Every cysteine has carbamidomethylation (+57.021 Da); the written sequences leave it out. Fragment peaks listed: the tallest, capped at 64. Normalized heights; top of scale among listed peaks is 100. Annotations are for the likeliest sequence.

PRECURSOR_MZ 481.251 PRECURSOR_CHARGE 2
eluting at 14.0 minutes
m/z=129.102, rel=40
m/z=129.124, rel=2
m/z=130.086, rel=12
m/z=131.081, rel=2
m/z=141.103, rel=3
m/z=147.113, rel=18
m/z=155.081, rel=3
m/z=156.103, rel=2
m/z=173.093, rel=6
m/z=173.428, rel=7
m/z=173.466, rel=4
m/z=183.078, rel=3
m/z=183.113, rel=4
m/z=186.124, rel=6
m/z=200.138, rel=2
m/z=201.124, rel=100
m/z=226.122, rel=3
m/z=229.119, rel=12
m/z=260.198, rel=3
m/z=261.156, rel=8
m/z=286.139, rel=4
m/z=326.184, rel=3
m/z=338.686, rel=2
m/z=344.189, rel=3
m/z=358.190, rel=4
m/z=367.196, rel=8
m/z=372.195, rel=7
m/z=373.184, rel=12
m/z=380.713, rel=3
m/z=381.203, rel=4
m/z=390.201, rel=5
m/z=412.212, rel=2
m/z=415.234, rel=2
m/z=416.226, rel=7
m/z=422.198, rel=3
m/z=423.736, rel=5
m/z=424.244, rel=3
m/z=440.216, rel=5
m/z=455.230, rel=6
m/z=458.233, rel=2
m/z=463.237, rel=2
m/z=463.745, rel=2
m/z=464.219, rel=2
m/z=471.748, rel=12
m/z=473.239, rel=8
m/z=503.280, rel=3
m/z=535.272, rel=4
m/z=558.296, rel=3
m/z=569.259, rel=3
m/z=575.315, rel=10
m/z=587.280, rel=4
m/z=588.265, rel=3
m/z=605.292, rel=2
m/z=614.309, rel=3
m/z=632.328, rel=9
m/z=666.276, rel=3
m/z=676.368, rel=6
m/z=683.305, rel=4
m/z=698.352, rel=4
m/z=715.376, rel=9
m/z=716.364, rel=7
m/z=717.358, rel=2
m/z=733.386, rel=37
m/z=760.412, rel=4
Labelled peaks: 129.102 -> y1-H2O, 130.086 -> y1-NH3, 147.113 -> y1, 186.124 -> internal GK, 201.124 -> a2, 229.119 -> b2, 261.156 -> y2, 286.139 -> b3, 338.686 -> y6++, 358.190 -> y7-H2O++, 367.196 -> y7++, 390.201 -> y3, 423.736 -> y8++, 575.315 -> y5, 676.368 -> y6, 715.376 -> y7-H2O, 716.364 -> y7-NH3, 733.386 -> y7
Suggested sequence: DLGTGKENK
Est. probability: 99%
Chemical formula: C39H68N12O16; Organism: Fusobacterium nucleatum

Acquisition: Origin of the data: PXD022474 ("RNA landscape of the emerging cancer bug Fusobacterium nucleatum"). Sample source (organism): Fusobacterium nucleatum subsp. nucleatum ATCC 23726. Conditions of this sample: strain: ATCC 23726. Proteolysis: trypsin. Measured on Orbitrap Fusion (HCD).